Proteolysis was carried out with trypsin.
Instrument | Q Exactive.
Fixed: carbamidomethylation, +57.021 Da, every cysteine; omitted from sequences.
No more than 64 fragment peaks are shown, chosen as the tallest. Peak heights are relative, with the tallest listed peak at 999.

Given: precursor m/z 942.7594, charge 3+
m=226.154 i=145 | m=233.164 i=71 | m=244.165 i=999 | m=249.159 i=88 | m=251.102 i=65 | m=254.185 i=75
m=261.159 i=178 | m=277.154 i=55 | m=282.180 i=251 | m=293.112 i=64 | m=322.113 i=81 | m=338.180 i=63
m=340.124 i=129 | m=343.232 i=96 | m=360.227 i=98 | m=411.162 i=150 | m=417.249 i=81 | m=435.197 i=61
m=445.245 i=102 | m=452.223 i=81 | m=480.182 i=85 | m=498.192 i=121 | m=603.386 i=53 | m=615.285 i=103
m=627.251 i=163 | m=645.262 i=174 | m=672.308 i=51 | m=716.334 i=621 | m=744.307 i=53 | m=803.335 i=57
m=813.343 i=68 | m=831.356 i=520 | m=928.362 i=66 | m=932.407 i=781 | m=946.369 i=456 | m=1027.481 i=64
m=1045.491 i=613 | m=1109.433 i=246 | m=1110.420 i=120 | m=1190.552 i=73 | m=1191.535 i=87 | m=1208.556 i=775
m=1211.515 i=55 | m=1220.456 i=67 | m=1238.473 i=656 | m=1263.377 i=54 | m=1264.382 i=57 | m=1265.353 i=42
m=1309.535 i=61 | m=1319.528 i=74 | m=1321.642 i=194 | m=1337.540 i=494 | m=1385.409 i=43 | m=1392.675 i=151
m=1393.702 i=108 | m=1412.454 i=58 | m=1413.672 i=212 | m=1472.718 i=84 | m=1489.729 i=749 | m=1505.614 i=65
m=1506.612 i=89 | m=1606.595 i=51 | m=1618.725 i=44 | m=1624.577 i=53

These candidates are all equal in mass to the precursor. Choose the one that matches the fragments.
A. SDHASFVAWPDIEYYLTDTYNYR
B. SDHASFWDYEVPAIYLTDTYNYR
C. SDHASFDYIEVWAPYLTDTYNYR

The answer is B. Counting the matched b and y ions gives 13 for A, 19 for B and 13 for C.

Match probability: 0.99
Peak identities:
338.180,y2
452.223,y3
615.285,y4
716.334,y5
932.407,y7
1045.491,y8
1208.556,y9
1321.642,y10
1392.675,y11
1489.729,y12
340.124,b3
411.162,b4
498.192,b5
645.262,b6
946.369,b8
1109.433,b9
1238.473,b10
1337.540,b11
1618.725,b14
435.197,y3-NH3
1027.481,y8-H2O
1190.552,y9-H2O
1191.535,y9-NH3
322.113,b3-H2O
480.182,b5-H2O
627.251,b6-H2O
928.362,b8-H2O
1220.456,b10-H2O
1319.528,b11-H2O
744.307,b13-H2O 2+
249.159,int(IY-CO)
277.154,int(IY)
282.180,int(PAI)
293.112,int(YE)
445.245,int(PAIY)